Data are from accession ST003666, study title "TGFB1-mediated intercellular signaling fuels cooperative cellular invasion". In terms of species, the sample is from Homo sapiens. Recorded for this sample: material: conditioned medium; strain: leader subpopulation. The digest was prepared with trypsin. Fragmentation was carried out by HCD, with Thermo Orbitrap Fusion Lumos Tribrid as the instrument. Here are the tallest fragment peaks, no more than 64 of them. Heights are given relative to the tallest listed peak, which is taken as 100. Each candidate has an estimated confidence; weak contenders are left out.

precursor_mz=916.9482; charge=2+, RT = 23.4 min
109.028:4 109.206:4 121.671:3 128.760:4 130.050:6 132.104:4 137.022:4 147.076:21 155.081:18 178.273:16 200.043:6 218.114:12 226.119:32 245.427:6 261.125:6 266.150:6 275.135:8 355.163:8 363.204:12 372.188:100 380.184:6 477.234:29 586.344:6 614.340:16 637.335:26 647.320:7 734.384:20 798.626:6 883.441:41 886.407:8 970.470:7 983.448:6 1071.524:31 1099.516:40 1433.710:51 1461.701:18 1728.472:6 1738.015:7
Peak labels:
ion	m/z
y4	372.19
a14	1433.71
b8	883.44
b10	1099.52
APG internal	226.12
a10	1071.52
y7	637.34
y1	147.08
y8	734.38
PG internal	155.08
b14	1461.70
b5	614.34
y2	218.11
PPPA internal	363.20
y4-NH3	355.16
y3	275.14
b12++	647.32
b9	970.47
PPA internal	266.15
y1-NH3	130.05
a5	586.34
Peptide call: VNPFRPGDSEPPPAPGAQ
Confidence: 99%
Formula: C81H121N23O26
Theoretical neutral mass: 1831.8853 Da
Source protein: Zyxin (ZYX, Q15942)
Location: 36-53
Precursor neutral mass: 1831.882 Da
Cleavage: one end was not made by the enzyme